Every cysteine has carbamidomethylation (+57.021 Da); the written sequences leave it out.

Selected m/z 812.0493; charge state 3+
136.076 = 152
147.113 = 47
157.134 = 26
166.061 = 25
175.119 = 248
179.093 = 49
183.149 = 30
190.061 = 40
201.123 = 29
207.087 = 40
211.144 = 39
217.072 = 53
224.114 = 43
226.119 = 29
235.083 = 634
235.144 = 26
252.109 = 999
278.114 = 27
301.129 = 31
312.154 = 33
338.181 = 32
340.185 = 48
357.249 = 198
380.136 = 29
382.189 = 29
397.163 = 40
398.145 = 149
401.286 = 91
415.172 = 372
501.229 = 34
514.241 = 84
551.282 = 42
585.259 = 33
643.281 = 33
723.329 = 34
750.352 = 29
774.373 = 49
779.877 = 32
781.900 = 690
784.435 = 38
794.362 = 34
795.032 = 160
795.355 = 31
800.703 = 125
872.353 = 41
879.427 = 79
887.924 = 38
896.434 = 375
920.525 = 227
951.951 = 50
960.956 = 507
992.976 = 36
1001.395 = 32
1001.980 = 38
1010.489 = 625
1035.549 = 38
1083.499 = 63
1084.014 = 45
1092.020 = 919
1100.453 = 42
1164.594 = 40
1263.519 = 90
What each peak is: 175.119 -> y1 +R, 401.286 -> y3 +LI, 920.525 -> y7, 1035.549 -> y8 +D, 1164.594 -> y9 +E, 781.900 -> y13 2+, 896.434 -> y16 2+ +GGD, 960.956 -> y17 2+ +E, 1010.489 -> y18 2+ +V, 1092.020 -> y19 2+ +Y, 252.109 -> b2 +NH, 415.172 -> b3 +Y, 514.241 -> b4 +V, 643.281 -> b5 +E, 872.353 -> b8 +GGD, 887.924 -> y16-NH3 2+, 951.951 -> y17-H2O 2+, 1001.980 -> y18-NH3 2+, 1083.499 -> y19-NH3 2+, 235.083 -> b2-NH3, 397.163 -> b3-H2O, 398.145 -> b3-NH3, 224.114 -> a2, 301.129 -> int. HY, 136.076 -> imm Y
Matches:
1. NHYVEGGDAGNREDYINELIR, probability 99%
Modified residues: none
Elemental formula: C103H156N32O37
Calculated mass: 2433.1309 Da
Error: -2.0 ppm
Explained intensity: 78%
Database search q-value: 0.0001
Order not fixed by the main ion series: N1-H2, G6-D8, A9-R12, Y15-E18

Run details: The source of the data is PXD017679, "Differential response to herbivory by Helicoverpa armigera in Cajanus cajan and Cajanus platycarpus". The sample material stems from Cajanus cajan. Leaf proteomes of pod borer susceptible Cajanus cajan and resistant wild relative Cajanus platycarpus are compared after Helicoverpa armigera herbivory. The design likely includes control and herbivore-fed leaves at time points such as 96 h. Conditions of this sample: material: leaf. Peptides were generated by digestion with trypsin. Measured on Q Exactive HF.